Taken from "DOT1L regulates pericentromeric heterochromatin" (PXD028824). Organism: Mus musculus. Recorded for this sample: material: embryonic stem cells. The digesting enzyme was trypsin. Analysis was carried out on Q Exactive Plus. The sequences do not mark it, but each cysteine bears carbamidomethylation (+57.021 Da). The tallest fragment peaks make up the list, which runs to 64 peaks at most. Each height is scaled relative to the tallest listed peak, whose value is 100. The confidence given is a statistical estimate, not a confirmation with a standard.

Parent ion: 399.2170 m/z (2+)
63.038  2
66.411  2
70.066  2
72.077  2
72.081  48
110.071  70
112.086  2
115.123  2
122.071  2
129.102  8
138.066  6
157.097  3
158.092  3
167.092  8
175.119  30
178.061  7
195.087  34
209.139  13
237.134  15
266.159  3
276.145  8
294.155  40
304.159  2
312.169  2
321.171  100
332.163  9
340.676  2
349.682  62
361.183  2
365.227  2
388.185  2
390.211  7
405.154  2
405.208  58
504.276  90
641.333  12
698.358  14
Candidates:
  VGHVTER, very high
Modifications: none
Chemical formula: C33H56N12O11
Explained intensity: 94%
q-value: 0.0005
Neutral mass: 796.419 Da
Fragment annotation:
mz,ion
175.119,y1
304.159,y2
405.208,y3
504.276,y4
641.333,y5
321.171,y5++
698.358,y6
349.682,y6++
157.097,b2
294.155,b3
158.092,y1-NH3
388.185,y3-NH3
312.169,y5-H2O++
340.676,y6-H2O++
276.145,b3-H2O
129.102,a2
266.159,a3
390.211,parent-H2O++
167.092,int GH-CO
195.087,int GH
209.139,int HV-CO
237.134,int HV
72.081,imm V
110.071,imm H
112.086,imm R-NH3